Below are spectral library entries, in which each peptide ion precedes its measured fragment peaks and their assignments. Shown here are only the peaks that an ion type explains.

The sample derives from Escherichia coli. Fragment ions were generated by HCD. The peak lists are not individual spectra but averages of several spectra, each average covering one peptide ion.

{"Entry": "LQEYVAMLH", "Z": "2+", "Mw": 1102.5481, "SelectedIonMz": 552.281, "peakList": [[136.076, 40, "immonium Y"], [156.077, 100, "y1"], [225.123, 21, "b2-NH3"], [242.150, 37, "b2"], [251.151, 13, "y2-H2O"], [269.160, 30, "y2"], [334.177, 9, "internal-YVA"], [371.192, 10, "b3"], [374.171, 10, "internal-EYV-H2O"], [392.182, 8, "internal-EYV"], [400.201, 19, "y3"], [463.218, 10, "internal-EYVA"], [471.238, 24, "y4"], [486.736, 9, "y8-H2O²⁺"], [570.306, 7, "y5"], [733.368, 11, "y6"], [862.418, 11, "y7"]]}
Match confidence: 99%

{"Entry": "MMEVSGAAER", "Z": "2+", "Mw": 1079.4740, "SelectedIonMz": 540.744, "peakList": [[102.055, 12, "immonium E"], [104.053, 56, "immonium M"], [175.119, 43, "y1"], [235.093, 76, "a2"], [263.089, 46, "b2"], [392.131, 42, "b3"], [503.257, 35, "y5"], [590.289, 97, "y6"], [689.356, 63, "y7"], [818.400, 100, "y8"], [949.435, 24, "y9"]]}
Match confidence: 99%